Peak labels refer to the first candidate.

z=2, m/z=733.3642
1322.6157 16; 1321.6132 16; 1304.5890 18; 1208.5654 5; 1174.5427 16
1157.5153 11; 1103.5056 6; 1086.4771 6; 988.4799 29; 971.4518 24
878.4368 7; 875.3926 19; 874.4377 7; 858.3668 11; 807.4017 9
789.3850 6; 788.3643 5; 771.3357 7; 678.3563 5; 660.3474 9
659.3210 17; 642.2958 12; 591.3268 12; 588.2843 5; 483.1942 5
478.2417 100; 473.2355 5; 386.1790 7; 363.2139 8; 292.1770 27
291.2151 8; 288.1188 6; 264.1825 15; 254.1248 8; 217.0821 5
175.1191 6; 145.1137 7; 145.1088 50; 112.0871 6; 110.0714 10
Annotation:
b(3) 478.2417
intact tag 145.1088
y(9) 988.4799
b(1) 292.1770
y(9)-NH3 971.4518
y(8) 875.3926
y(6) 659.3210
y(11) 1174.5427
a(1) 264.1825
y(6)-NH3 642.2958
b(4) 591.3268
y(11)-NH3 1157.5153
y(8)-NH3 858.3668
b(6) 807.4017
b(5)-H2O 660.3474
b(2) 363.2139
y(3)-NH3 386.1790
b(7) 878.4368
y(7)-NH3 771.3357
y(10) 1103.5056
SEA internal 288.1188
immonium R-NH3 112.0871
b(6)-H2O 789.3850
y(10)-NH3 1086.4771
b(5) 678.3563
SE internal 217.0821
y(5) 588.2843
y(7) 788.3643
Sequence: (+144.10)-FADLSEAANRNN
ID confidence: 99%
Other contenders: -
Elemental formula: C58[13C]3H96N19[15N]O22; Bond coverage: 7 of 11; Organism: Mus musculus; Cleavage: one end was not made by the enzyme; Order taken from the database: A8-N12

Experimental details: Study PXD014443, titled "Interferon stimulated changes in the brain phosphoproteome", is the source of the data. Taxonomy: Mus musculus. The sample: material: primary astrocytes; extract: singly phosphorylated peptides; fraction: 2. Digestion protease: trypsin. The experiment used Q Exactive as its mass spectrometer.